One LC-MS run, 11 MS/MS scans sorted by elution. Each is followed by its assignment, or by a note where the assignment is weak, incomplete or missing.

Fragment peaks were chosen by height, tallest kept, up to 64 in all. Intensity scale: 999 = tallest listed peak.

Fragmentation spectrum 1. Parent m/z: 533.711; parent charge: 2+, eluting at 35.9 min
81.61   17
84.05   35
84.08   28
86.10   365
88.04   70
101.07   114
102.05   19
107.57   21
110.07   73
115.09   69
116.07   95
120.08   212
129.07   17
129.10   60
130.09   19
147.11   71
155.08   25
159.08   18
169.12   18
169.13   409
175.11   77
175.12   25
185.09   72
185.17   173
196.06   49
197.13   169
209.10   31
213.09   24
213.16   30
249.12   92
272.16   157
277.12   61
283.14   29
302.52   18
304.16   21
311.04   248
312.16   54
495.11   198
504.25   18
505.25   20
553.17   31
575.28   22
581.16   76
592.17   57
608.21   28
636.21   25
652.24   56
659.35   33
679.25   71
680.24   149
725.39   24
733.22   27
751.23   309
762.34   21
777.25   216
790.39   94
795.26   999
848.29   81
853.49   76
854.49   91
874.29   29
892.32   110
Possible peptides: no peptide assigned

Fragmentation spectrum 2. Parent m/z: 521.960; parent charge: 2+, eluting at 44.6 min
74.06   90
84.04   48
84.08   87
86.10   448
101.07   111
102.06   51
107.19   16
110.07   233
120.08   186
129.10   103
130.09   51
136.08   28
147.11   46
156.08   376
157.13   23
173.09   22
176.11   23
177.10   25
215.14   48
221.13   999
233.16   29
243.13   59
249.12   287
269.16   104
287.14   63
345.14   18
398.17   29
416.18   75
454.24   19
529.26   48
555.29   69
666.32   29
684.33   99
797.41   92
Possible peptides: no confident match

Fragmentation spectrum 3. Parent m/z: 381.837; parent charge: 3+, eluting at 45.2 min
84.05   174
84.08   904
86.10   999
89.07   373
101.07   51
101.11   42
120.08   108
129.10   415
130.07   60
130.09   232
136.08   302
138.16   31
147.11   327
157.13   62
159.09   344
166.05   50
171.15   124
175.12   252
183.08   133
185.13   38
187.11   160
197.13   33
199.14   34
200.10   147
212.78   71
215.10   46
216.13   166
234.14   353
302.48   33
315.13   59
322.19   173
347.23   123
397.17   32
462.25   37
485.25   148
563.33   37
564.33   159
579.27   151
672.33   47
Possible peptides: unknown

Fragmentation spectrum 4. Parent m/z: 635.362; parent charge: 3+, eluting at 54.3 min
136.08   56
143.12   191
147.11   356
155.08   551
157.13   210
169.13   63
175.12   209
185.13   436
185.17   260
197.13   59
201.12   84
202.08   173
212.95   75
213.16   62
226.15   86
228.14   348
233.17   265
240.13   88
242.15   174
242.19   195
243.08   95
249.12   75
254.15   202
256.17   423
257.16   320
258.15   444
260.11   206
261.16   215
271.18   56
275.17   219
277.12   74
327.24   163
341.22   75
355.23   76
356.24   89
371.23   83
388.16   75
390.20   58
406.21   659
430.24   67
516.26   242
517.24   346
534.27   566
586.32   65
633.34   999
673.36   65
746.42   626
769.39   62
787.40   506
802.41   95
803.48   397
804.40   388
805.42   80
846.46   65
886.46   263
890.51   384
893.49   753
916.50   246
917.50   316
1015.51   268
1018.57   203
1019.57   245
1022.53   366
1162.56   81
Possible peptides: none found

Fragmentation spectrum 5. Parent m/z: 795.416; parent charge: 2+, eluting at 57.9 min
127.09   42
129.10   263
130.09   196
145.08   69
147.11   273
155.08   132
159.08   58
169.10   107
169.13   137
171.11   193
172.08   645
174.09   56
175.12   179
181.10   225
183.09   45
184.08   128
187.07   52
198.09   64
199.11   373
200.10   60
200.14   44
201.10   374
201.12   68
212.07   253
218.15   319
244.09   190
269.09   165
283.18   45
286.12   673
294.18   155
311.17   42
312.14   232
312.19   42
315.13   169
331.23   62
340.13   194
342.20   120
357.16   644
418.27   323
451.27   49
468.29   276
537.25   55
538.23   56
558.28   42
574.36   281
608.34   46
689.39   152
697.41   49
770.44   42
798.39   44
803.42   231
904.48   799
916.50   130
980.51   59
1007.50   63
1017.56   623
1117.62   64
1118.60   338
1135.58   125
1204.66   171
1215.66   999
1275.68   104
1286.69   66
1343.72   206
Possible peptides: unidentified

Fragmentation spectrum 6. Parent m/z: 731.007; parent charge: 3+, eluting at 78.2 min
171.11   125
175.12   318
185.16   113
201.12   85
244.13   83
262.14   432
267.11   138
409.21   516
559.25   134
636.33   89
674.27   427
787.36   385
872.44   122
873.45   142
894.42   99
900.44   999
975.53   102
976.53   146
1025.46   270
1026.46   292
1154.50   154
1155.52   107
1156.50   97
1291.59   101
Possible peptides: unknown

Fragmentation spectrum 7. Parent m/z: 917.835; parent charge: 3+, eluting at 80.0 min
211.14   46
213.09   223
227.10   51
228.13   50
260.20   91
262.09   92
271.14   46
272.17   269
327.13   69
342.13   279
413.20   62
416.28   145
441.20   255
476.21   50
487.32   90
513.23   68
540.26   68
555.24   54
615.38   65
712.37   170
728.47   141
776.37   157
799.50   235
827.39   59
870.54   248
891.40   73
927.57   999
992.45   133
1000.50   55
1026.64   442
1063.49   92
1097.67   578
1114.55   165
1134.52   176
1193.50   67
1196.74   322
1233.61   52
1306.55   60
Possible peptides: not identified

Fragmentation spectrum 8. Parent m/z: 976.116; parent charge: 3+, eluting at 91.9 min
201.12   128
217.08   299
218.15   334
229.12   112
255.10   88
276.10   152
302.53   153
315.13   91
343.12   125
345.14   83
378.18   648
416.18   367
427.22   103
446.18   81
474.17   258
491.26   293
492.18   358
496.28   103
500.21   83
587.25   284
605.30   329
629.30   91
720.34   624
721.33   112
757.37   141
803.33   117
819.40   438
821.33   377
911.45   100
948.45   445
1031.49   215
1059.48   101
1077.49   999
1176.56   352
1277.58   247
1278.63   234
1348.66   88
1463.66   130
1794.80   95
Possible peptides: no peptide assigned
A peptide near this m/z would explain some peaks: SESGMITDPITTTQDATVEEVDNLC[+57.0215]AK (3+), giving b2 = 217.08, y2 = 218.15, y3 = 378.18, y4 = 491.26, b5 = 492.18, y5 = 605.30, y7 = 819.40, b8 = 821.33, y8 = 948.45, y9 = 1077.49, y10 = 1176.56, y13 = 1463.66

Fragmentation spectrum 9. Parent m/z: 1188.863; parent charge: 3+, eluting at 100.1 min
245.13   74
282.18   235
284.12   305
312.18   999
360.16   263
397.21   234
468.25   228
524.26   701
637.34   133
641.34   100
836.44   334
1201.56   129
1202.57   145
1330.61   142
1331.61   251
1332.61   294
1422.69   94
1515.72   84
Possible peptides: none found

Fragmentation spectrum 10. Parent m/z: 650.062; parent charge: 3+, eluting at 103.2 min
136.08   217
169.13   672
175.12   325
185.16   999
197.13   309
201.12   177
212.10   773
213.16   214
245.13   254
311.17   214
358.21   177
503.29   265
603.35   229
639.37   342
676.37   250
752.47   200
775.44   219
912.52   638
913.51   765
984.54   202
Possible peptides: none found

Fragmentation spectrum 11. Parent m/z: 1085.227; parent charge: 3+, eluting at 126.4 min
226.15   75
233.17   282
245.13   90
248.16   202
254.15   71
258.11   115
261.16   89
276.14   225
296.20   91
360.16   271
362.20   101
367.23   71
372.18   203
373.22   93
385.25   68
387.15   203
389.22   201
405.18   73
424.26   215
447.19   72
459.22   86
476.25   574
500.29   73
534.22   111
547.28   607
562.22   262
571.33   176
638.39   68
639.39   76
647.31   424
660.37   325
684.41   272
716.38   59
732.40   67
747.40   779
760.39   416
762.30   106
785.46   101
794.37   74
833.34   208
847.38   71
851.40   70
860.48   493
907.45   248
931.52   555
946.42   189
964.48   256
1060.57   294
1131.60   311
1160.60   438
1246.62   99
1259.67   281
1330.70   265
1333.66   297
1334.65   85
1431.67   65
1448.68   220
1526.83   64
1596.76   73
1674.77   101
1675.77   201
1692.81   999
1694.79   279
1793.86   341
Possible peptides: not identified

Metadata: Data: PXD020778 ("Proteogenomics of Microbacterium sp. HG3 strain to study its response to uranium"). Sample source (organism): Microbacterium sp. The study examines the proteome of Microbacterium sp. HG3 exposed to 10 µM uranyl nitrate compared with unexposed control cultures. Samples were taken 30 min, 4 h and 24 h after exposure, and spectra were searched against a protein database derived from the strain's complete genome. Conditions of this sample: strain: HG3. Protease used: trypsin. Instrument = Q Exactive HF.